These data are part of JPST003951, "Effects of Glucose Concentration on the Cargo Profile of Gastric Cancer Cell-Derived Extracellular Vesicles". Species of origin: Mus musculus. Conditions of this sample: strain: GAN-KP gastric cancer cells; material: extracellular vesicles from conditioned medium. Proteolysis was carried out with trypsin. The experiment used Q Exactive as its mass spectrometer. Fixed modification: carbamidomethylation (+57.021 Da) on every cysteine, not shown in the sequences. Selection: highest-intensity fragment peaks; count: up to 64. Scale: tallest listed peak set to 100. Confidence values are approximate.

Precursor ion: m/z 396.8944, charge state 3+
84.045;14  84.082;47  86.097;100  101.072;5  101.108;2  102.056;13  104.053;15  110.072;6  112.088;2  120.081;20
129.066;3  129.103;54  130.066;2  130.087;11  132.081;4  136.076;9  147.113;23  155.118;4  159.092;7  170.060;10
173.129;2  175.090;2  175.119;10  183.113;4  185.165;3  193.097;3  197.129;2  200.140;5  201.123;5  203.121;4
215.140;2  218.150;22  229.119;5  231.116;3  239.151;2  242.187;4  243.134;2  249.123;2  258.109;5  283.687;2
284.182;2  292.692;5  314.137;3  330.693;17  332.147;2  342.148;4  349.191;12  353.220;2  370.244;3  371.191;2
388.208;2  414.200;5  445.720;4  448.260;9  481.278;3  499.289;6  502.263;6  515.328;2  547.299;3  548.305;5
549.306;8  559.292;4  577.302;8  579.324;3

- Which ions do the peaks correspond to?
    147.11 y1 +K
  218.15 y2 +A
  349.19 y3 +M
  448.26 y4 +V
  577.30 y5 +E
  242.19 b2 +LK
  370.24 b3 +Q
  499.29 b4 +E
  129.10 y1-18
  130.09 y1-17
  200.14 y2-18
  201.12 y2-17
  559.29 y5-18
  353.22 b3-17
  481.28 b4-18
  203.12 internal-VM-28
  215.14 internal-EI-28
  229.12 internal-EV
  231.12 internal-VM
  243.13 internal-EI
  258.11 internal-QE
  371.19 internal-QEI
  84.05 imm(E-18)
  84.08 imm(K-17)
  86.10 imm(L/I)
  101.07 imm(Q)
  101.11 imm(K)
  102.06 imm(E)
  104.05 imm(M)

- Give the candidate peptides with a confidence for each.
  LKQEIEVMAK
How sure: confident

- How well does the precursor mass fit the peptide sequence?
  From the calculated m/z, 396.8934, an error of +2.5 ppm follows.

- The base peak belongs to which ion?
  m/z 86.097: imm(L/I), the immonium ion of leucine or isoleucine.